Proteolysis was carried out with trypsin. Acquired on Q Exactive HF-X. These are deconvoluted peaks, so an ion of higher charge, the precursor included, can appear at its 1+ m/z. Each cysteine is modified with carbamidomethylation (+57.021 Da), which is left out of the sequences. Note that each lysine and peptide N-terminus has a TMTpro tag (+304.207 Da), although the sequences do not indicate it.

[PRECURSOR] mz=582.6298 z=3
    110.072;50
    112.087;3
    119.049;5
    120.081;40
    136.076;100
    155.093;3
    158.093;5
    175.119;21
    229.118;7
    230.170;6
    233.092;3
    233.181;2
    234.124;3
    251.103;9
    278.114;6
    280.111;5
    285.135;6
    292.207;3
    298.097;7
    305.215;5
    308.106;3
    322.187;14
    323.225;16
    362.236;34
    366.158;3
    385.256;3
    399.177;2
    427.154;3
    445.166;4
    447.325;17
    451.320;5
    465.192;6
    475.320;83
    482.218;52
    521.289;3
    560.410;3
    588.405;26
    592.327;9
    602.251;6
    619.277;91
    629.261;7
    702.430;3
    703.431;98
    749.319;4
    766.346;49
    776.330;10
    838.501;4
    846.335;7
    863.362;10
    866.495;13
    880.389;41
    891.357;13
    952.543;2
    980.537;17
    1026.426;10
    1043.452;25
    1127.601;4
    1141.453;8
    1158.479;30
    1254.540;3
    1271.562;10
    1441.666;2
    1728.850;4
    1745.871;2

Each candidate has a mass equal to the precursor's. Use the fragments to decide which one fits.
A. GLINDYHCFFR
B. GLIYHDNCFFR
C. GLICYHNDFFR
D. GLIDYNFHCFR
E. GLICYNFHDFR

Choice D, GLIDYNFHCFR.

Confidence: 0.99
Fragment matches: 175.119 = y1; 322.187 = y2; 482.218 = y3; 619.277 = y4; 766.346 = y5; 880.389 = y6; 1043.452 = y7; 1158.479 = y8; 1271.562 = y9; 362.236 = b1; 475.320 = b2; 588.405 = b3; 703.431 = b4; 866.495 = b5; 980.537 = b6; 1127.601 = b7; 158.093 = y1-NH3; 465.192 = y3-NH3; 602.251 = y4-NH3; 749.319 = y5-NH3; 863.362 = y6-NH3; 1026.426 = y7-NH3; 1141.453 = y8-NH3; 1254.540 = y9-NH3; 447.325 = a2; 560.410 = a3; 838.501 = a5; 952.543 = a6; 1745.871 = prec; 229.118 = internal-ID; 278.114 = internal-YN; 280.111 = internal-CF-CO; 285.135 = internal-FH; 298.097 = internal-HC; 308.106 = internal-CF; 399.177 = internal-NFH; 445.166 = internal-FHC; 110.072 = H immonium; 112.087 = R-NH3 immonium; 120.081 = F immonium; 136.076 = Y immonium; 305.215 = cleaved tag